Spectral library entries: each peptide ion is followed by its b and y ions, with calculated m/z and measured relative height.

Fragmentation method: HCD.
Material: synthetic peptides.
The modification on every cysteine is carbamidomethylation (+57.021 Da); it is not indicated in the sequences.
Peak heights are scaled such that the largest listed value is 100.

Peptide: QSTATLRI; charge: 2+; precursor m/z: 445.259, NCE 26
132.102  6.00 [y1] | 216.098  13.00 [b2] | 251.671  1.00 [y4++] | 287.190  2.00 [y5++] | 288.203  20.00 [y2] |
317.146  3.00 [b3] | 337.713  6.00 [y6++] | 379.711  30.00 [b7++] | 388.183  2.00 [b4] | 401.287  37.99 [y3] |
502.335  100.00 [y4] | 573.372  56.01 [y5] | 674.420  64.01 [y6] | 761.452  24.00 [y7]

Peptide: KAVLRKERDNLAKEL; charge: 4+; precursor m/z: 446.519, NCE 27
132.102  12.90 [y1] | 200.139  6.45 [b2] | 366.224  38.72 [b9+++] | 389.239  6.45 [y3] | 460.277  6.45 [y4] |
465.612  6.45 [b12+++] | 508.311  9.68 [b13+++] | 528.646  22.58 [y13+++] | 548.833  3.23 [b9++] | 551.325  12.90 [b14+++] |
552.325  100.00 [y14+++] | 662.396  3.23 [b11++] | 687.404  25.81 [y6] | 697.915  25.81 [b12++]

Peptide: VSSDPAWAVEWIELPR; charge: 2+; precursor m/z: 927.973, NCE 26
187.108  7.00 [b2] | 272.172  32.01 [y2] | 385.256  18.99 [y3] | 389.167  18.01 [b4] | 514.298  23.00 [y4] |
557.257  24.00 [b6] | 627.382  21.00 [y5] | 733.893  37.99 [y12++] | 743.336  29.00 [b7] | 791.407  5.00 [y13++] |
813.462  32.01 [y6] | 814.373  18.99 [b8] | 913.441  7.00 [b9] | 942.504  52.98 [y7] | 1041.573  54.00 [y8] |
1112.610  100.00 [y9] | 1298.689  30.00 [y10] | 1369.726  5.00 [y11] | 1466.779  23.00 [y12]